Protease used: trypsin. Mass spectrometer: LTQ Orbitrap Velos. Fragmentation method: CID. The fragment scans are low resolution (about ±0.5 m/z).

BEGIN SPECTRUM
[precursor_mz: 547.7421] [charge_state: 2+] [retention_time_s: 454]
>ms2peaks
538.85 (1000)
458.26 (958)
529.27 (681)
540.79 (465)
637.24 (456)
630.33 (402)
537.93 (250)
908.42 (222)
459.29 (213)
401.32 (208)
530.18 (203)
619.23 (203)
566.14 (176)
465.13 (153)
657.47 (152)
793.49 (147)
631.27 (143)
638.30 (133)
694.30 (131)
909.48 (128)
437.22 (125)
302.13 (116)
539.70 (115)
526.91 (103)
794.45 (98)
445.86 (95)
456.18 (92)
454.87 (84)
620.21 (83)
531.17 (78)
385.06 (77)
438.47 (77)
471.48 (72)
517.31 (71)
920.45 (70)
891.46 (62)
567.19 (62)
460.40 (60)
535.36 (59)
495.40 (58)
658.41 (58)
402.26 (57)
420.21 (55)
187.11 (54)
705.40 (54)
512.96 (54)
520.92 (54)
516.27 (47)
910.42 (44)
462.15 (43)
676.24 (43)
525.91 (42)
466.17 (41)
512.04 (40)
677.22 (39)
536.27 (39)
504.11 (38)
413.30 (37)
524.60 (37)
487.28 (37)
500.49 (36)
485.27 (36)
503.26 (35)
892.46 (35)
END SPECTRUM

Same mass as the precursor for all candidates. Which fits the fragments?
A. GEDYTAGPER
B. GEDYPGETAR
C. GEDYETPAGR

A fits best. Count the b and y ions that match: 14 for A, 9 for B and 8 for C.

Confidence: very strong
Annotated peaks: 187.11 (b2), 302.13 (b3), 401.32 (y3), 402.26 (y3 iso1), 437.22 (a4), 445.86 (y8-H2O++), 454.87 (y8++), 458.26 (y4), 459.29 (y4 iso1), 465.13 (b4), 466.17 (b4 iso1), 529.27 (y5), 530.18 (y5 iso1), 538.85 (p-H2O++), 566.14 (b5), 567.19 (b5 iso1), 619.23 (b6-H2O), 620.21 (b6-H2O iso1), 630.33 (y6), 631.27 (y6 iso1), 637.24 (b6), 638.30 (b6 iso1), 676.24 (b7-H2O), 694.30 (b7), 793.49 (y7), 794.45 (y7 iso1), 891.46 (y8-NH3), 908.42 (y8), 909.48 (y8 iso1), 920.45 (b9)